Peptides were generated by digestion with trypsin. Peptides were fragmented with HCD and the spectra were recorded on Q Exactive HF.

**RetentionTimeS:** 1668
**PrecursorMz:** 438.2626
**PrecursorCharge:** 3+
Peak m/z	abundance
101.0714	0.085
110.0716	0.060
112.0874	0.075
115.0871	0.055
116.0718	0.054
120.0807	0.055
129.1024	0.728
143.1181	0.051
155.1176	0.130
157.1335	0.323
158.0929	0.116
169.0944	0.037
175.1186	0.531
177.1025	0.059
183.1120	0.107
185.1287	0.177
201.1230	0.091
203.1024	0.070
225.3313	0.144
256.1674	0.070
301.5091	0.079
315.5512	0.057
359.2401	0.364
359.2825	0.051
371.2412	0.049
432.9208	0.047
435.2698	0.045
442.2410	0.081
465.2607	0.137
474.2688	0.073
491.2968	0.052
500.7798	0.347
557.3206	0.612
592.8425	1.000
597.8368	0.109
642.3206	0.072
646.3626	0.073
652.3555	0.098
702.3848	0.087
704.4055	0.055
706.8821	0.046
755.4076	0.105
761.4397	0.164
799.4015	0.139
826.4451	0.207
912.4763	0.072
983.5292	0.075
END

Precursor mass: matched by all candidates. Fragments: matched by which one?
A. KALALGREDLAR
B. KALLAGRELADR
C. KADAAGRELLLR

The answer is A. The matched b and y ions number 7 for A, 5 for B and 5 for C.

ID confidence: confident
Fragment ions: y1 at 175.12; y3 at 359.24; y4 at 474.27; y8²⁺ at 465.26; y9²⁺ at 500.78; y10²⁺ at 557.32; y11²⁺ at 592.84; y1-NH3 at 158.09; y7-NH3 at 799.40; y9-NH3 at 983.53; b2-NH3 at 183.11; internal AL-CO at 157.13; internal AL at 185.13; internal ALA at 256.17; imm R-NH3 at 112.09